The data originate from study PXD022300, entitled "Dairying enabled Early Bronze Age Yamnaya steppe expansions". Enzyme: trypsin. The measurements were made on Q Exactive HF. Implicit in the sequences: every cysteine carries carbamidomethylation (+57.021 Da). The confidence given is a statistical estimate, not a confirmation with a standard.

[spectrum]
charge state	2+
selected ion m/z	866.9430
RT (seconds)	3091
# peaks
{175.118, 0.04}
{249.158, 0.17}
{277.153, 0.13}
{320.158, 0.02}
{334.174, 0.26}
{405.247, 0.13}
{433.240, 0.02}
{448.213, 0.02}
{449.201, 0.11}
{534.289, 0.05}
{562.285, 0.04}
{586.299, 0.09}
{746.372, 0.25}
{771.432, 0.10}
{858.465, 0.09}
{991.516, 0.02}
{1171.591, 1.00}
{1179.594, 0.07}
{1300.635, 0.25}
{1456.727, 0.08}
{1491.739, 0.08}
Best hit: IYGVEPSESPLLSEGR
Probability: 99%
PTMs: none
Chemical formula: C76H121N19O27
Theoretical neutral mass: 1731.8679 Da
Precursor mass error: +2.0 ppm
Explained intensity: 94%
Residues the ladder does not order: I1-Y2, P6-S7, P10-L12, S13-G15
Peak identities:
- y1, 175.12
- a2, 249.16
- b2, 277.15
- int(YGV), 320.16
- b3, 334.17
- a4, 405.25
- b4, 433.24
- y4, 448.21
- int(YGVE), 449.20
- a5, 534.29
- b5, 562.29
- y11^2+, 586.30
- b7, 746.37
- y7, 771.43
- y8, 858.47
- y11, 1171.59
- y12, 1300.64
- y14, 1456.73